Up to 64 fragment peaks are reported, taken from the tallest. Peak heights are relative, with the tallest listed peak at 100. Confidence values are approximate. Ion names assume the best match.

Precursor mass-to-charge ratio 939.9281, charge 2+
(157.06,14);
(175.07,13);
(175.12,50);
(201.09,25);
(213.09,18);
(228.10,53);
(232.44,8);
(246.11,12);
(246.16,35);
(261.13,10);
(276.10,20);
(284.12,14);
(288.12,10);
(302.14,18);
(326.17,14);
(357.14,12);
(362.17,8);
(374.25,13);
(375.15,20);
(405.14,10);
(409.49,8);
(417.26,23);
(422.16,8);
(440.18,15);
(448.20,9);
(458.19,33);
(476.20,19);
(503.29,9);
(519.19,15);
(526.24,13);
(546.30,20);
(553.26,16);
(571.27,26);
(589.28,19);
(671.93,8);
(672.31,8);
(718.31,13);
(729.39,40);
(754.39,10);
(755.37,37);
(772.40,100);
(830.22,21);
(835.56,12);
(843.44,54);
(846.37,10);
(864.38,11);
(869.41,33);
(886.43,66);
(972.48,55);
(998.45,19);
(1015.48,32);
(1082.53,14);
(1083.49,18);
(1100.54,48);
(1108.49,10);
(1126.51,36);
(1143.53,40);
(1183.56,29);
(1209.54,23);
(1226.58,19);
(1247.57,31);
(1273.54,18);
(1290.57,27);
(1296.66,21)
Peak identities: 175.12 -> y1 +R, 246.16 -> y2 +A, 417.26 -> y3 +K(carb), 546.30 -> y4 +E, 772.40 -> y6 +PE, 886.43 -> y7 +N, 1015.48 -> y8 +E, 1143.53 -> y9 +Q, 1290.57 -> y10 +M(ox), 175.07 -> b2 +SS, 246.11 -> b3 +A, 375.15 -> b4 +E, 476.20 -> b5 +T, 589.28 -> b6 +L, 864.38 -> b8 +M(ox)Q, 754.39 -> y6-H2O, 755.37 -> y6-NH3, 869.41 -> y7-NH3, 998.45 -> y8-NH3, 1126.51 -> y9-NH3, 1226.58 -> y10-CH4SO, 1273.54 -> y10-NH3, 157.06 -> b2-H2O, 228.10 -> b3-H2O, 357.14 -> b4-H2O, 458.19 -> b5-H2O, 571.27 -> b6-H2O, 718.31 -> b7-H2O, 846.37 -> b8-H2O, 201.09 -> internal AE, 261.13 -> internal LM(ox), 276.10 -> internal M(ox)Q, 284.12 -> internal AET-H2O, 288.12 -> internal SAE, 302.14 -> internal AET, 362.17 -> internal TLM(ox), 405.14 -> internal M(ox)QE, 519.19 -> internal M(ox)QEN
Best match: SSAETLM(ox)QENPEEK(carb)AR
Reliability: fairly confident, 90%
PTMs: oxidation on M7 and carbamylation on K14 | Elemental formula: C74H123N23O32S | Precursor error: -0.5 ppm | Intensity explained: 64% | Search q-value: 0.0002 | Species: Salpingoeca rosetta | Order not fixed by the main ion series: P11-E12

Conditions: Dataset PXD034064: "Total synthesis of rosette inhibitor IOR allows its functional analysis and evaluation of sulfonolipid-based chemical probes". The peptides come from proteins digested with trypsin.